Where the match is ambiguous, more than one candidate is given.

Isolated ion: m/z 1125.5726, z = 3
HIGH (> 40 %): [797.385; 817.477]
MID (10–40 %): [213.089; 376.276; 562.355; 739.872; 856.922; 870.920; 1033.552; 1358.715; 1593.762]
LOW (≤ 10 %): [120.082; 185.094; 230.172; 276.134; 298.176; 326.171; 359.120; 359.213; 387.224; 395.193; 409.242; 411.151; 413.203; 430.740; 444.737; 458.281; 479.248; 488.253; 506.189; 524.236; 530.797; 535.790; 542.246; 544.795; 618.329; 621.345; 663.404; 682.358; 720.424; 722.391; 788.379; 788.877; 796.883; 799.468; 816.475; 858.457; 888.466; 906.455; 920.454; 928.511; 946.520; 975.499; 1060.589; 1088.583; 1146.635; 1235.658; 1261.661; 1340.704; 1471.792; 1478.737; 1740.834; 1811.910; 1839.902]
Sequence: [TMT6plex]-EVYM[Oxidation]PSSIFQDDFVIPDISEPGTWK[TMT6plex] 99%
Mass error: +3.7 ppm | Explained intensity: 50% | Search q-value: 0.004
Matched peaks: imm. F = 120.082, intact tag = 230.172, int(IPD) = 326.171, int(QDD) = 359.120, b1 = 359.213, y1 = 376.276, y5 2+ = 409.242, int(PDIS) = 413.203, b2 = 458.281, int(FQDD) = 506.189, int(PDISE) = 542.246, y2 = 562.355, b3 = 621.345, y3 = 663.404, y4 = 720.424, y5-H2O = 799.468, y5 = 817.477, b6-CH4SO = 888.466, y6-H2O = 928.511, y6 = 946.520, b7-CH4SO = 975.499, y7 = 1033.552, b8-CH4SO = 1088.583, y8 = 1146.635, b9-CH4SO = 1235.658, y9 = 1261.661, y10-H2O = 1340.704, y10 = 1358.715, y11 = 1471.792, b11-CH4SO = 1478.737, b12-CH4SO = 1593.762, b13-CH4SO = 1740.834, b14-CH4SO = 1839.902

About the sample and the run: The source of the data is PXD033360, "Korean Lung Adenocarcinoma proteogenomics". Derived from Homo sapiens. Sample conditions: material: lung tissue; clinical group: never-smoker lung adenocarcinoma without EGFR or ALK alteration; extract: tryptic peptides, high-pH reversed-phase fraction, global proteome; fraction: 17. Cleavage enzyme: trypsin. Acquisition details: instrument Q Exactive, fragmentation HCD.